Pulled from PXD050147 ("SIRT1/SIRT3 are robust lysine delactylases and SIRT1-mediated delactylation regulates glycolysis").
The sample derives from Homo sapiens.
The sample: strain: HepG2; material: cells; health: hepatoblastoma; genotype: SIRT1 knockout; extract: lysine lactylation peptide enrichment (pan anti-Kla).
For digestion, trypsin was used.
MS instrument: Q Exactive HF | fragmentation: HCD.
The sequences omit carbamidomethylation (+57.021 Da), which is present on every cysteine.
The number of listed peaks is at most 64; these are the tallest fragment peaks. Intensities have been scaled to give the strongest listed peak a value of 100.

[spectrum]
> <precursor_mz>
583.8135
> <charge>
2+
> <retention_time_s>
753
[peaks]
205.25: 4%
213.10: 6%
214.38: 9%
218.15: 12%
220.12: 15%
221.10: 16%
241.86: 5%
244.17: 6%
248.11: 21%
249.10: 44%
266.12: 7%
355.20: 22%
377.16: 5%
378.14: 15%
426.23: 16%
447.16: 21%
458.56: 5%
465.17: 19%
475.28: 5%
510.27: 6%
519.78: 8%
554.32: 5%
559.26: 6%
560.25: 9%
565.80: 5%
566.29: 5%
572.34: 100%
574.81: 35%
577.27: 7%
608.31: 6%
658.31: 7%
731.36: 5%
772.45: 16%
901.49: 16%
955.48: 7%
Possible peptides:
1) QHESIPGK(+72.02)AK (confidence 70%)
Peak labels: 218.15 -> y2, 248.11 -> b2-H2O, 249.10 -> b2-NH3, 266.12 -> b2, 355.20 -> int(PGK(+72.02)), 377.16 -> b3-H2O, 378.14 -> b3-NH3, 426.23 -> int(PGK(+72.02)A), 465.17 -> b4-NH3, 475.28 -> y4, 519.78 -> y9++, 572.34 -> y5, 574.81 -> prec-H2O++, 577.27 -> b5-H2O, 731.36 -> b7-H2O, 772.45 -> y7, 901.49 -> y8